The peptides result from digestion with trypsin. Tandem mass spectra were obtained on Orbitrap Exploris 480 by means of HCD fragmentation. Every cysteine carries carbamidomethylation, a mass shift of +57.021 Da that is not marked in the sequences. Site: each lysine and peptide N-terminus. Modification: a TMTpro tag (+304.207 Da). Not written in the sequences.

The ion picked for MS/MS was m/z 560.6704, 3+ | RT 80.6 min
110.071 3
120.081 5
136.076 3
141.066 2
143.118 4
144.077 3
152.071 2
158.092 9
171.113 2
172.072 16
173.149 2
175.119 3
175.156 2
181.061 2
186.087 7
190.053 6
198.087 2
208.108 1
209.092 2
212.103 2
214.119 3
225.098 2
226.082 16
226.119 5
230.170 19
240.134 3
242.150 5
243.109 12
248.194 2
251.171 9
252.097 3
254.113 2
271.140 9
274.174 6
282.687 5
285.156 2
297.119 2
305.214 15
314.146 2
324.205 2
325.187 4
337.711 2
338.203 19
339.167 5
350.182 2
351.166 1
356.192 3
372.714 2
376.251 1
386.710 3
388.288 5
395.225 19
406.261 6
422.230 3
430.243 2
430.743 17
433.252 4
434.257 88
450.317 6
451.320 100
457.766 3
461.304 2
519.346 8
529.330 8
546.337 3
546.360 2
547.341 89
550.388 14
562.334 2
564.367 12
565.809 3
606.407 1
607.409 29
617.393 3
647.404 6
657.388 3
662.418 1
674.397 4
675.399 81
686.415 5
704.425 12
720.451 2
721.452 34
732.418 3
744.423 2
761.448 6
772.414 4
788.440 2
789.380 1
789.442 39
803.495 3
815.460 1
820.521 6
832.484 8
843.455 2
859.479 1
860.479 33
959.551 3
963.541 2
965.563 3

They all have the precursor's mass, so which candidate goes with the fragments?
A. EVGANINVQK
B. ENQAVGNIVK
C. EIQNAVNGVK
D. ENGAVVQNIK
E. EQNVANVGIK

C, which is EIQNAVNGVK. Counting the matched b and y ions gives 2 for A, 3 for B, 11 for C, 2 for D and 2 for E.

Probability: 0.99
Interpreted peaks:
143.118	AV-CO internal
144.077	NG-CO internal
158.092	NA-CO internal
171.113	AV internal
172.072	NG internal
186.087	NA internal
214.119	VN internal
242.150	IQ internal
243.109	QN internal
271.140	VNG internal
285.156	NAV internal
305.214	intact tag
314.146	QNA internal
356.192	IQN internal
406.261	a1
434.257	b1
451.320	y1
519.346	a2
529.330	b2-H2O
547.341	b2
550.388	y2
607.409	y3
647.404	a3
657.388	b3-H2O
675.399	b3
704.425	y4-NH3
721.452	y4
761.448	a4
772.414	b4-NH3
789.442	b4
803.495	y5-NH3
820.521	y5
832.484	a5
843.455	b5-NH3
860.479	b5
959.551	b6